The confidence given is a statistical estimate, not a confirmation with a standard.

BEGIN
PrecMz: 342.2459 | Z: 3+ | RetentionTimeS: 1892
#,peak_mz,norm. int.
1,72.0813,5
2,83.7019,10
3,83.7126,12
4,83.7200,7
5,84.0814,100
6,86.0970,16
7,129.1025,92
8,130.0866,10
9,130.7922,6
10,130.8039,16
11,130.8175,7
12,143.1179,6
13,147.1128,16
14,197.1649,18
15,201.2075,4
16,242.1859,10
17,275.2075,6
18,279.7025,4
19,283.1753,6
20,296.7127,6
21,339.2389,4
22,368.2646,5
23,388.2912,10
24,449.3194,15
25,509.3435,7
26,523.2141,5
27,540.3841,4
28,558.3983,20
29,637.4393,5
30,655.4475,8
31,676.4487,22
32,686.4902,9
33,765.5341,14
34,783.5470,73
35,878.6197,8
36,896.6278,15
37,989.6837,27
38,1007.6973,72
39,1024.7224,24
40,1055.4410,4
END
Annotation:
ion	m/z
y1	147.11
y2	275.21
y3	388.29
y5	558.40
y5^2	279.70
y6	686.49
y7	783.55
y8	896.63
b2	242.19
b3	339.24
b6	637.44
b8	878.62
y1-H2O	129.10
y1-NH3	130.09
b4-H2O	449.32
parent	1024.72
internal-PKG	283.18
internal-PKGIL	509.34
Imm-K-NH3	84.08
Imm-L/I	86.10
Candidates: {"KLPKGILKK": "99%"}
Calculated monoisotopic mass: 1023.7168 Da; Precursor error: -0.9 ppm; Bond coverage: 7 of 8; Species: Homo sapiens; Measured neutral mass: 1023.716 Da; Order taken from the database: G5-I6

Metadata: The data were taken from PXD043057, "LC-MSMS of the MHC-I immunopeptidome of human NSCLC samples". The material is from Homo sapiens. Conditions of this sample: material: lung tumor tissue; clinical group: non-small cell lung carcinoma; extract: MHC class I immunoprecipitation (W6/32), eluted peptides. No protease digestion was performed before the peptides were measured. The experiment used orbitrap as its mass spectrometer.